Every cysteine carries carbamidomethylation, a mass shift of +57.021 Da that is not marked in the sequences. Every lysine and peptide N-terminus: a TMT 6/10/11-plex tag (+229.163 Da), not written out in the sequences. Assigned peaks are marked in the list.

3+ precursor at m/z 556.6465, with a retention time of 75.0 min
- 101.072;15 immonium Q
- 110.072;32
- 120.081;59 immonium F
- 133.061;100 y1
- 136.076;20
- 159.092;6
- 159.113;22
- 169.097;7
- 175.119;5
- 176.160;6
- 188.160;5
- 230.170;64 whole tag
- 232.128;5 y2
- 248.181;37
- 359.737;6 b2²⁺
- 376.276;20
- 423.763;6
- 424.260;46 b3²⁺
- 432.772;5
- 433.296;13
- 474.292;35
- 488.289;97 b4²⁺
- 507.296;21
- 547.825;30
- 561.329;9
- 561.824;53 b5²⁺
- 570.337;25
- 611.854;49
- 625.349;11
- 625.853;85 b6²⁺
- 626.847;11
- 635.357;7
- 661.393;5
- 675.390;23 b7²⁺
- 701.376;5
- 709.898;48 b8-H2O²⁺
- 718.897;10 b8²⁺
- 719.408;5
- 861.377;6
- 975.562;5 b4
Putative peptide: KMEQFQVSVN
Certainty: 99%
Chemical formula: C68[13C]8H124N16[15N]2O21S
Precursor mass error: +3.5 ppm
Matched intensity: 60%
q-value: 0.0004
Source protein: Inter-alpha-trypsin inhibitor heavy chain 4 (ITIH4, A0ABI7XZM6)
Neutral mass: 1666.918 Da
Cleavage: one end was not made by the enzyme
Order not fixed by the main ion series: K1-M2

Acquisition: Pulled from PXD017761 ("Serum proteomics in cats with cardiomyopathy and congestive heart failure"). The origin of the sample is Felis catus. The sample: material: serum. Protease: trypsin. The experiment used Q Exactive as its mass spectrometer.